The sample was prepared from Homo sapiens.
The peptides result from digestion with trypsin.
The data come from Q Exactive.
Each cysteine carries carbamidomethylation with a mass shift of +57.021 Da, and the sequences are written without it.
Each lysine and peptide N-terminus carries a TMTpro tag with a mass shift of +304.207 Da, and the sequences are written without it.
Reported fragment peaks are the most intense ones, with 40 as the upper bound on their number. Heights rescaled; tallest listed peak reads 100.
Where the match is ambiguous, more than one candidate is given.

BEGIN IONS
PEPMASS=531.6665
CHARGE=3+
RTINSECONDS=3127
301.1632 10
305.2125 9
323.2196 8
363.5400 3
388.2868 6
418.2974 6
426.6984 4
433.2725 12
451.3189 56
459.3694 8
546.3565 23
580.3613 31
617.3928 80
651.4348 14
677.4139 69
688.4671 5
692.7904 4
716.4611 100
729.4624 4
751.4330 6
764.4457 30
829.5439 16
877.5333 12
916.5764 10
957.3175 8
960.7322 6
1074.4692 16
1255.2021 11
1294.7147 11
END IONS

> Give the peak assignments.
ion	m/z
y1	451.3189
y2	580.3613
y3	677.4139
y4	764.4457
y5	877.5333
b1	433.2725
b2	546.3565
b3	617.3928
b4	716.4611
b5	829.5439
b6	916.5764
a4	688.4671
tag ion	305.2125

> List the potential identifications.
QLAVISPEK
Reliability: 0.99

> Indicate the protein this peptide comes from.
Zinc finger RNA-binding protein (ZFR, Q96KR1), residues 831 to 839.

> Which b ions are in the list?
b1, b2, b3, b4, b5 and b6.